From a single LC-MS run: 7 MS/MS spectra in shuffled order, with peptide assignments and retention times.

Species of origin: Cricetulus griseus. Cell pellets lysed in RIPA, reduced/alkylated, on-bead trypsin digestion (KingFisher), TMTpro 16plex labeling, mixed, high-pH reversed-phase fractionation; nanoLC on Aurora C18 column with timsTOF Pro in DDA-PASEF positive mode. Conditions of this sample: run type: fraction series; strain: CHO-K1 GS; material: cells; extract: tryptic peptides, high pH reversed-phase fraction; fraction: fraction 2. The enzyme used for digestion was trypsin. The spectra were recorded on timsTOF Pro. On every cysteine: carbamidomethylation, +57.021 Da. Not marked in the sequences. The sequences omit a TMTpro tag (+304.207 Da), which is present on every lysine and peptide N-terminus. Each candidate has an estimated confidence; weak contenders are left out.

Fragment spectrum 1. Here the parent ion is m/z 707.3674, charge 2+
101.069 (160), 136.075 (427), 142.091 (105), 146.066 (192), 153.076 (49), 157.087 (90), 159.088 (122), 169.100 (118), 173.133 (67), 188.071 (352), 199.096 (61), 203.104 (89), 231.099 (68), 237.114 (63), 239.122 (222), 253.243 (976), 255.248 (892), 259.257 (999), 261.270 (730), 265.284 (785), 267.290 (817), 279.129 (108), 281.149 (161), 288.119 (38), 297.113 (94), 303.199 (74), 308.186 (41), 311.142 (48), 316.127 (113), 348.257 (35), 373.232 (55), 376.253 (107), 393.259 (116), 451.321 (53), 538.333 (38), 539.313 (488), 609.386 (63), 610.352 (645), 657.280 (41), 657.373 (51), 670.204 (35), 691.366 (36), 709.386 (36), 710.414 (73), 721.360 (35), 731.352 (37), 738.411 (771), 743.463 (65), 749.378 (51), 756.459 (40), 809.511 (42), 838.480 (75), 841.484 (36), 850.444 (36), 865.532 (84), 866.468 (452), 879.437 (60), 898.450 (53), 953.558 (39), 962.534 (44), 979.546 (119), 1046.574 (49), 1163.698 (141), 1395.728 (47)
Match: AYAQQLTEW
Match confidence: 98%
Competing matches: none
Annotation: 376.253 = b1, 539.313 = b2, 610.352 = b3, 738.411 = b4, 866.468 = b5, 979.546 = b6, 316.127 = y2-18, 962.534 = b6-17, 348.257 = a1, 710.414 = a4, 136.075 = immonium Y
RT: 126.0 min

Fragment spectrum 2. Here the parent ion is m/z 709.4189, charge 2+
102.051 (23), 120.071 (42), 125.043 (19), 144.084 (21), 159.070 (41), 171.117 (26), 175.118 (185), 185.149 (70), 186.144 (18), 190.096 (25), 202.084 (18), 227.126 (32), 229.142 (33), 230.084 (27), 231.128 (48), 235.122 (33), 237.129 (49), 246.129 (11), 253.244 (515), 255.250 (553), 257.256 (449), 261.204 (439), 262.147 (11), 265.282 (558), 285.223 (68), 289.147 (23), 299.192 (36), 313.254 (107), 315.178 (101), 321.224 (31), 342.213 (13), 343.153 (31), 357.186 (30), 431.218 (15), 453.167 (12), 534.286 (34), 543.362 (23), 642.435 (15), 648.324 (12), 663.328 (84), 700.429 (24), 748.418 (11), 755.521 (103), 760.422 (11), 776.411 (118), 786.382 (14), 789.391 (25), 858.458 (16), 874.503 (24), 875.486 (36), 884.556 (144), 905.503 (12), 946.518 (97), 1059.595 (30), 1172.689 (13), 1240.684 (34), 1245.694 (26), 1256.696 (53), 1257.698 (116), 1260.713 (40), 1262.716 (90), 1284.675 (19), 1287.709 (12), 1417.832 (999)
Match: NDELVAIIAR
Match confidence: 99%
Competing matches: none
Annotation: 175.118 = y1, 543.362 = y5, 642.435 = y6, 755.521 = y7, 884.556 = y8, 534.286 = b2, 663.328 = b3, 776.411 = b4, 875.486 = b5, 946.518 = b6, 1059.595 = b7, 1172.689 = b8, 342.213 = y3-17, 858.458 = b5-17, 748.418 = a4, 1417.832 = precursor
RT: 118.7 min

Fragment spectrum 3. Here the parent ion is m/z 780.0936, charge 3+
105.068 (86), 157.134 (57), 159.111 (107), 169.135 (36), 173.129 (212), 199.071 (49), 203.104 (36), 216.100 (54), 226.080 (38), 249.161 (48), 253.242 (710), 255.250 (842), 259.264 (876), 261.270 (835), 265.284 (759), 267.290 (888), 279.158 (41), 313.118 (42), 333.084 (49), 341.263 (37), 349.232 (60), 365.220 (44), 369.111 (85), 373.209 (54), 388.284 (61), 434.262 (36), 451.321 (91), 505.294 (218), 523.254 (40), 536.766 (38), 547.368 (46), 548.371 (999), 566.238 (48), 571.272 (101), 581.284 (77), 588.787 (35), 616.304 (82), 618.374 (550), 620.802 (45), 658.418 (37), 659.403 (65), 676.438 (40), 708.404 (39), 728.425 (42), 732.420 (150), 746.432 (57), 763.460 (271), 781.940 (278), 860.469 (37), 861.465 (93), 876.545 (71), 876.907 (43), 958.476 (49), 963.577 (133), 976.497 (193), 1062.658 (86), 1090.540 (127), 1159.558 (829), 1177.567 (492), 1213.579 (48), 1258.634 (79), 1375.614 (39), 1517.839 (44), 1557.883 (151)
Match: EAINEDNSVVSLSQPK
Match confidence: 99%
Competing matches: none
Annotation: 451.321 = y1, 548.371 = y2, 676.438 = y3, 763.460 = y4, 876.545 = y5, 963.577 = y6, 1062.658 = y7, 434.262 = b1, 505.294 = b2, 618.374 = b3, 732.420 = b4, 861.465 = b5, 976.497 = b6, 1090.540 = b7, 1177.567 = b8, 658.418 = y3-18, 659.403 = y3-17, 746.432 = y4-17, 958.476 = b6-18, 1159.558 = b8-18, 1258.634 = b9-18, 373.209 = int(SVVS)
RT: 102.3 min

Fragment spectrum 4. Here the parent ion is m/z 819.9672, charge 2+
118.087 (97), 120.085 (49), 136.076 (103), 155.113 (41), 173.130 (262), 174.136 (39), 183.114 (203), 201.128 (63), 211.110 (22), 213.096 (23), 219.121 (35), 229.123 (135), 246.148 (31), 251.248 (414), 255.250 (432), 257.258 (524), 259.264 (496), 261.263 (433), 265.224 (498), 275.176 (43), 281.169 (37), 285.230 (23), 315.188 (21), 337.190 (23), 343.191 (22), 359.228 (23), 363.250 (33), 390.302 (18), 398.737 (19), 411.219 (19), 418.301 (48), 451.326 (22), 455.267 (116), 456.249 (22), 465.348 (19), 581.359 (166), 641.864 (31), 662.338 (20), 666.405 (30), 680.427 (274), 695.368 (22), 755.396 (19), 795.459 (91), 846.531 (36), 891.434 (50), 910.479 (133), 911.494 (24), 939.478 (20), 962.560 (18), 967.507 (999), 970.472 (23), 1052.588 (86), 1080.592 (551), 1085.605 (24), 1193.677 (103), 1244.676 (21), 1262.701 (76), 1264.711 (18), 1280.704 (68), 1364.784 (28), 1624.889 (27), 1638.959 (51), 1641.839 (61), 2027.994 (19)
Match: IYVDDGLISLQV
Match confidence: 99%
Competing matches: none
Annotation: 118.087 = y1, 246.148 = y2, 359.228 = y3, 418.301 = b1, 581.359 = b2, 680.427 = b3, 795.459 = b4, 910.479 = b5, 967.507 = b6, 1080.592 = b7, 1193.677 = b8, 1280.704 = b9, 1262.701 = b9-18, 390.302 = a1, 136.076 = immonium Y
RT: 169.6 min

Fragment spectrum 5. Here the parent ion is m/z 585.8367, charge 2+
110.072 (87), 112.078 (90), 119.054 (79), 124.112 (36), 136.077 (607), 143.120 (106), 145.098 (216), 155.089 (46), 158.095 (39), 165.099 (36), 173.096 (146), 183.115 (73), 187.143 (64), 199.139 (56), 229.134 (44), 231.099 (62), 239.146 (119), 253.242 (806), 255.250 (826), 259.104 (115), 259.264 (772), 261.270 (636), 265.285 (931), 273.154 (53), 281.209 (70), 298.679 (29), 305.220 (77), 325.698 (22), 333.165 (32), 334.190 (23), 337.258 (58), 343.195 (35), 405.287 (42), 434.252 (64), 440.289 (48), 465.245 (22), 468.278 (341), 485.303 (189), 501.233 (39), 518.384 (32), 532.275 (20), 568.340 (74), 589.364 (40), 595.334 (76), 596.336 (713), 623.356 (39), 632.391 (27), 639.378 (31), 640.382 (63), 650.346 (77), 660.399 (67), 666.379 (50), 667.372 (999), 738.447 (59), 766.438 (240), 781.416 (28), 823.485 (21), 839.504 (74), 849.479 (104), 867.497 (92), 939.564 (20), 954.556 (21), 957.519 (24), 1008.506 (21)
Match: YQAVTATL
Match confidence: 90%
Competing matches: none
Annotation: 468.278 = b1, 596.336 = b2, 667.372 = b3, 766.438 = b4, 867.497 = b5, 650.346 = b3-17, 849.479 = b5-18, 568.340 = a2, 639.378 = a3, 738.447 = a4, 343.195 = int(AVTA), 136.077 = immonium Y
RT: 108.8 min

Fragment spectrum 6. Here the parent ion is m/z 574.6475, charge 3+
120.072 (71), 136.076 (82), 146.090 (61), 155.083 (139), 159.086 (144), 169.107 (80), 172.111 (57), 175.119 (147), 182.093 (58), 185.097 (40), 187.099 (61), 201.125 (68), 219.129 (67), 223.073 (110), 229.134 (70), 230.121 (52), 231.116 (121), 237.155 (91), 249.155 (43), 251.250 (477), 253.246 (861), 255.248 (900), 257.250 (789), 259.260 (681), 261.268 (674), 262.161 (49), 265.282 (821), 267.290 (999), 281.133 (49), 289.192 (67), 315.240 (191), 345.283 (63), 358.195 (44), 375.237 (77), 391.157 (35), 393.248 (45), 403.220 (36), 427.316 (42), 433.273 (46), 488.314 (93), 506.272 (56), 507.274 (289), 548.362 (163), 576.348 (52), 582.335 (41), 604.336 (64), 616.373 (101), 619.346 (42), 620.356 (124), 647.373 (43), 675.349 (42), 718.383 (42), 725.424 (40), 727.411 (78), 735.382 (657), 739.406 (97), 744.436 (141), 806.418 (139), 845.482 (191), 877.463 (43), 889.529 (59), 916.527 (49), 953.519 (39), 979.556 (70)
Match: SDLDAATQQLLSR
Match confidence: 99%
Competing matches: none
Annotation: 175.119 = y1, 375.237 = y3, 488.314 = y4, 616.373 = y5, 744.436 = y6, 845.482 = y7, 916.527 = y8, 507.274 = b2, 620.356 = b3, 735.382 = b4, 806.418 = b5, 877.463 = b6, 727.411 = y6-17
RT: 113.7 min

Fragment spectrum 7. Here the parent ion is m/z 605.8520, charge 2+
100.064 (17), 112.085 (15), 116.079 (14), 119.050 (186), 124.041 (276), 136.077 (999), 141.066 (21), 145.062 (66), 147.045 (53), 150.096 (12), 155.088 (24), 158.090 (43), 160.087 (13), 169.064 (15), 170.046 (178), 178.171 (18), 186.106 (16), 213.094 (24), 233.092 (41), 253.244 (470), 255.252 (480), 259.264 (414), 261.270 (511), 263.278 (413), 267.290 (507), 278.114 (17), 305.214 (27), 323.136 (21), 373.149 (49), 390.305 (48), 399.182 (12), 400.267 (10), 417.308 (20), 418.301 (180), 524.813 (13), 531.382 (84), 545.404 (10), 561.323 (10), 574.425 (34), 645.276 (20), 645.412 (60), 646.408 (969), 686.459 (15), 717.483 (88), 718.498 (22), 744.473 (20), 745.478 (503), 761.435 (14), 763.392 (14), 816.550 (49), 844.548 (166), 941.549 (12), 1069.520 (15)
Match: IIDVVYNA
Match confidence: 90%
Competing matches: none
Annotation: 418.301 = b1, 531.382 = b2, 646.408 = b3, 745.478 = b4, 844.548 = b5, 390.305 = a1, 717.483 = a4, 816.550 = a5, 278.114 = int(YN), 136.077 = immonium Y, 305.214 = tag ion
RT: 141.6 min